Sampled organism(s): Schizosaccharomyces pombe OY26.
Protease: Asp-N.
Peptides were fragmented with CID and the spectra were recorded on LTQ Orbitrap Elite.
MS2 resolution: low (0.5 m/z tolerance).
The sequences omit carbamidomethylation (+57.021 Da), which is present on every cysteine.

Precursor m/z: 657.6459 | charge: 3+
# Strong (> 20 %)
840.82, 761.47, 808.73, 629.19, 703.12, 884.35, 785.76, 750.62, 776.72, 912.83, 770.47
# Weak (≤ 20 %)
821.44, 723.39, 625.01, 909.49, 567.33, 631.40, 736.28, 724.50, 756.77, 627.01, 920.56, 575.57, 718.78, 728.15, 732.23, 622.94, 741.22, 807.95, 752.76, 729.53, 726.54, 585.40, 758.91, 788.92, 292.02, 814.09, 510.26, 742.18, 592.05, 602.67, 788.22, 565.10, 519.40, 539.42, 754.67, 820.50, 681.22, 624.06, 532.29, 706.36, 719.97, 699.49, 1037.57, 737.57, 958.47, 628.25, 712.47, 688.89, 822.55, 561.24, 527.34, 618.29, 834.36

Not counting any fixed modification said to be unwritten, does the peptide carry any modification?
No modification to report.

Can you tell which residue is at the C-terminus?
E, glutamate.

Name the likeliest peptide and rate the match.
  DKTPSEYIQWRFQSGE [0.99]

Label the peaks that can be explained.
y3+ (292.02); y8++ (519.40); y5+ (567.33); b10++ (625.01); b11++ (703.12); y6-NH3+ (706.36); y6+ (723.39); b12++ (776.72); y13++ (814.09); b7+ (821.44); b7+ M+1 (822.55); b13++ (840.82); b14++ (884.35); y7+ (909.49); b15++ (912.83); y8+ (1037.57)

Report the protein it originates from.
Elongation factor 3 (tef3, O94489), residues 755 to 770.